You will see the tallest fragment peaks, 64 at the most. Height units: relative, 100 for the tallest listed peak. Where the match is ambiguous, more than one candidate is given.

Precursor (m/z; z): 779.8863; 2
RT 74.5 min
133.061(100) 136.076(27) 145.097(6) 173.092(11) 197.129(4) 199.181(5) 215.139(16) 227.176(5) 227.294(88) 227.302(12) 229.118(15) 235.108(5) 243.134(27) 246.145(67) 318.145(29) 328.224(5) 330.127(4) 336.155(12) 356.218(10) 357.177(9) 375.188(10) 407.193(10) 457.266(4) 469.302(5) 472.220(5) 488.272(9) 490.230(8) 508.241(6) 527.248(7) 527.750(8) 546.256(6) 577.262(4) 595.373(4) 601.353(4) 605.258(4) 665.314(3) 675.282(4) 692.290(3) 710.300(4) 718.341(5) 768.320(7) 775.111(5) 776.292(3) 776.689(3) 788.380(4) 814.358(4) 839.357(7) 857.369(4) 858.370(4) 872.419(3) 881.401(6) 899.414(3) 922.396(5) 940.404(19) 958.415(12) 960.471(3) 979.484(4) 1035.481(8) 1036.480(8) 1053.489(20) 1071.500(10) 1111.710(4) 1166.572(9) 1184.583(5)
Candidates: {"ATYATSDFTLLELN": "99%"}
Chemical formula: C70H107N15O25
Precursor error: +1.1 ppm
Share of listed intensity explained: 69%
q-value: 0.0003
From protein: Protease 1 (P15636)
Location: 312-325
Species: Achromobacter lyticus
Marked peaks:
  133.061 y1
  136.076 imm. Y
  145.097 a2
  173.092 b2
  197.129 internal TL-H2O
  199.181 internal LL-CO
  215.139 internal TL
  227.176 internal LL
  229.118 y2-NH3
  235.108 internal YA
  243.134 internal LE
  246.145 y2
  318.145 b3-H2O
  328.224 internal TLL
  336.155 b3
  356.218 internal LLE
  357.177 y3-H2O
  375.188 y3
  407.193 b4
  457.266 internal TLLE
  469.302 internal LLEL
  488.272 y4
  490.230 b5-H2O
  508.241 b5
  577.262 b6-H2O
  601.353 y5
  692.290 b7-H2O
  710.300 b7
  839.357 b8-H2O
  857.369 b8
  940.404 b9-H2O
  958.415 b9
  1053.489 b10-H2O
  1071.500 b10
  1166.572 b11-H2O
  1184.583 b11

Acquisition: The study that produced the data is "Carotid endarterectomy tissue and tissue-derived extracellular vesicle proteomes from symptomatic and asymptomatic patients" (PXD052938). The material is from Homo sapiens. Digested with trypsin. The instrument in this experiment was Orbitrap Exploris 480; ions were fragmented by HCD.